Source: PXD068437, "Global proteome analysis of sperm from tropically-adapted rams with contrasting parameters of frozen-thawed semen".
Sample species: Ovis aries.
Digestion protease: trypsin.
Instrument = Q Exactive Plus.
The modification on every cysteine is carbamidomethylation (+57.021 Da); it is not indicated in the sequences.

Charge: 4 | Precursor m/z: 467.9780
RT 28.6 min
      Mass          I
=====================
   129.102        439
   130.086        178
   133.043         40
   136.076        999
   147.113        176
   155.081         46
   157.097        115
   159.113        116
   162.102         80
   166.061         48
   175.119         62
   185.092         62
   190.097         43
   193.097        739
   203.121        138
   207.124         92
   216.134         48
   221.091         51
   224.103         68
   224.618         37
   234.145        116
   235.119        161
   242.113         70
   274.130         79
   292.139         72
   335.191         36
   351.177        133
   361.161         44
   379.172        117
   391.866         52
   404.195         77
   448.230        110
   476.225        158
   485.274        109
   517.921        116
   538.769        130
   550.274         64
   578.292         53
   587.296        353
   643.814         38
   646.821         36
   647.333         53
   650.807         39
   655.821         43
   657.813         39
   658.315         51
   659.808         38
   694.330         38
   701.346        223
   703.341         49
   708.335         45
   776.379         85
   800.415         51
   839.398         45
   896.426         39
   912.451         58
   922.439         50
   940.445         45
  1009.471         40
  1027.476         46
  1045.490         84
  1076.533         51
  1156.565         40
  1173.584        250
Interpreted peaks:
mz,ion
147.11,y1
234.15,y2
335.19,y3
647.33,y7
1076.53,y11
538.77,y11^2
1173.58,y12
587.30,y12^2
391.87,y12^3
655.82,y13^2
776.38,y16^2
517.92,y16^3
550.27,y17^3
221.09,b2
129.10,y1-18
130.09,y1-17
216.13,y2-18
1156.57,y12-17
578.29,y12-18^2
646.82,y13-18^2
193.10,a2
155.08,internal GP
157.10,internal PS-28
185.09,internal PS
207.12,internal PH-28
224.10,internal PSG-18
235.12,internal PH
242.11,internal PSG
292.14,internal GPH
379.17,internal SGPH
476.23,internal PSGPH
136.08,imm. Y
Top candidate: GYPSGPHPSADRGPSATSK
P(correct): 99%
Calculated monoisotopic mass: 1867.8813 Da
Mass error: +0.9 ppm
Backbone bonds with an ion: 9 of 18
Neutral mass: 1867.883 Da